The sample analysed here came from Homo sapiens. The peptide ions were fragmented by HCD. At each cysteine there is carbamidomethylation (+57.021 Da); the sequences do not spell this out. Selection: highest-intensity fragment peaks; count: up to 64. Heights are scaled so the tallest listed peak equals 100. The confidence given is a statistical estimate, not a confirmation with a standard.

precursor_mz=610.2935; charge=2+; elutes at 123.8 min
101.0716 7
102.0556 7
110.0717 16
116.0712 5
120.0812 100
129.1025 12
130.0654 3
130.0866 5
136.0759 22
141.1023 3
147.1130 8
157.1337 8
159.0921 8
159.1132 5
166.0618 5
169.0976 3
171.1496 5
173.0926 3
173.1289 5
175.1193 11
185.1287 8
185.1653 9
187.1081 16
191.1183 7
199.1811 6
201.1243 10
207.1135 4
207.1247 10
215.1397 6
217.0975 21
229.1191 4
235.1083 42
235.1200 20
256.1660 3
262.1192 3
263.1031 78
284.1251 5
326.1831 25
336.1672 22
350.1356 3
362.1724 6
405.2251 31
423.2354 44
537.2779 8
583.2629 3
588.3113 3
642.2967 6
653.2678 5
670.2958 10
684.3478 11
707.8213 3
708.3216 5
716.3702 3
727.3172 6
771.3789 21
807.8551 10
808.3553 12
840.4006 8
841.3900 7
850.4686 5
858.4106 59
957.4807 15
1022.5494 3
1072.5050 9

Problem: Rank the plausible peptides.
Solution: FDVSSFNPHGI
Conf.: 0.99
Not ruled out: none

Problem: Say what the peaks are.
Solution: immonium H at 110.0717, immonium F at 120.0812, int. VS-CO at 159.1132, int. VS-H2O at 169.0976, int. VS at 187.1081, int. PH-CO at 207.1247, a(2)+ at 235.1083, int. PH at 235.1200, int. FN at 262.1192, b(2)+ at 263.1031, y(3)+ at 326.1831, b(3)+ at 362.1724, y(4)-H2O+ at 405.2251, y(4)+ at 423.2354, y(5)+ at 537.2779, y(6)+ at 684.3478, y(7)+ at 771.3789, y(8)-H2O+ at 840.4006, y(8)-NH3+ at 841.3900, y(8)+ at 858.4106, y(9)+ at 957.4807, y(10)+ at 1072.5050